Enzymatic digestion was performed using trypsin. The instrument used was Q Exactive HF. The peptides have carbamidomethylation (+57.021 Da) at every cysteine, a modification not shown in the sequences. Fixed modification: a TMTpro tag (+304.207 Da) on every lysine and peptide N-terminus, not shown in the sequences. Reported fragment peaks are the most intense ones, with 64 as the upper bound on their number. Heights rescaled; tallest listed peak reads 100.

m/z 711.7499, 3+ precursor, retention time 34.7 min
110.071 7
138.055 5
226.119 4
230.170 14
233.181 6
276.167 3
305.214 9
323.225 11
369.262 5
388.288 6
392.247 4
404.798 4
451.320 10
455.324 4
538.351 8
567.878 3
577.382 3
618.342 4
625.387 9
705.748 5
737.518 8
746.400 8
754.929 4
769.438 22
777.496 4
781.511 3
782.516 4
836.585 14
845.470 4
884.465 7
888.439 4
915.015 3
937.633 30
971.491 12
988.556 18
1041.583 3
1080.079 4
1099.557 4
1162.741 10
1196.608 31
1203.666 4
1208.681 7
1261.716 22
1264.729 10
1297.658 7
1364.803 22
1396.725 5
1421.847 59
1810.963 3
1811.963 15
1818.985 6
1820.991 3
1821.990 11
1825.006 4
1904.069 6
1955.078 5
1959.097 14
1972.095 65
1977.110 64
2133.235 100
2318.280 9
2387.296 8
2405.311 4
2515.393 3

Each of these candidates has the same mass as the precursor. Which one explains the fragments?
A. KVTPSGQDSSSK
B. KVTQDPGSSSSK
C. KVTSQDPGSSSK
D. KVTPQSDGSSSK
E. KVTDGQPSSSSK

The peptide is KVTPQSDGSSSK (D). Matched b and y ions per candidate: 13 for A, 12 for B, 14 for C, 17 for D and 12 for E.

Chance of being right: 0.99
Assignments: 451.320 is y1, 538.351 is y2, 625.387 is y3, 769.438 is y5, 884.465 is y6, 971.491 is y7, 1099.557 is y8, 1196.608 is y9, 1297.658 is y10, 1396.725 is y11, 737.518 is b1, 369.262 is b1^2, 836.585 is b2, 937.633 is b3, 1162.741 is b5, 1364.803 is b7, 754.929 is b9^2, 705.748 is precursor-H2O^3, 2133.235 is precursor, 305.214 is whole tag